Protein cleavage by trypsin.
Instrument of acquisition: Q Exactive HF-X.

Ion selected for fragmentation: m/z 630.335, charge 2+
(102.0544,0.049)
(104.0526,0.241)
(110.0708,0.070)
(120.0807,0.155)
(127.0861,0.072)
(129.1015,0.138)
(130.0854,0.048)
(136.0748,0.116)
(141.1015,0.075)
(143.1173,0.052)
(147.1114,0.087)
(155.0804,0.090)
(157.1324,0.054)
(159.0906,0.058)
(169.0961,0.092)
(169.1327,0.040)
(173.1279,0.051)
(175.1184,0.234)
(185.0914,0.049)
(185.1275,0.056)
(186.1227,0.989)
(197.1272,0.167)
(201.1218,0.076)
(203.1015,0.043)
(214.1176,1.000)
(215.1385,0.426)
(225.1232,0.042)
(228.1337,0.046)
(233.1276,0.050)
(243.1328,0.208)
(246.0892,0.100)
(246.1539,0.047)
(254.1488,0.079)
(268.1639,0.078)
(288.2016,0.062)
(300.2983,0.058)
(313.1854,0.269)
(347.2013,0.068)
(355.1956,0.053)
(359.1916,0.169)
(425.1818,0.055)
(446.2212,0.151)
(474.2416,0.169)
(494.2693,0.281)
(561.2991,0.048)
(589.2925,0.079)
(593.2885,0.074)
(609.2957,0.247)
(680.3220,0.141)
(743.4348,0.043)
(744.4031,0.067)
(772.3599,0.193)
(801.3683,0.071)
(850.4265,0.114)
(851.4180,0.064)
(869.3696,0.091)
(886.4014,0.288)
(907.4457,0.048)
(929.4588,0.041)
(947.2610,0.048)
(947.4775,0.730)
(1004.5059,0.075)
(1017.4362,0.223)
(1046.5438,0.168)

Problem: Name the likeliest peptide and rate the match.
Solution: NVVPGISFSPDK - 99%

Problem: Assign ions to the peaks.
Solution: 147.1114 y1 +K, 359.1916 y3 +PD, 446.2212 y4 +S, 593.2885 y5 +F, 680.3220 y6 +S, 850.4265 y8 +GI, 947.4775 y9 +P, 474.2416 y9²⁺, 1046.5438 y10 +V, 214.1176 b2 +NV, 313.1854 b3 +V, 129.1015 y1-H2O, 130.0854 y1-NH3, 929.4588 y9-H2O, 186.1227 a2, 127.0861 int. PG-CO, 155.0804 int. PG, 169.1327 int. VP-CO, 173.1279 int. IS-CO, 185.0914 int. SP, 197.1272 int. VP, 201.1218 int. IS, 254.1488 int. VPG, 268.1639 int. PGI, 355.1956 int. PGIS, 589.2925 int. PGISFS, 120.0807 imm(F)

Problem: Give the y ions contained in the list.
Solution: y1, y3, y4, y5, y6, y8, y9 and y10.

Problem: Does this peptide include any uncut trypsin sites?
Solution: There are none.

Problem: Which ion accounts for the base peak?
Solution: At m/z 214.1176 the ion is b2, which denotes the first 2 residues (NV), charge 1+.

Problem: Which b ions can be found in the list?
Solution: b2 and b3.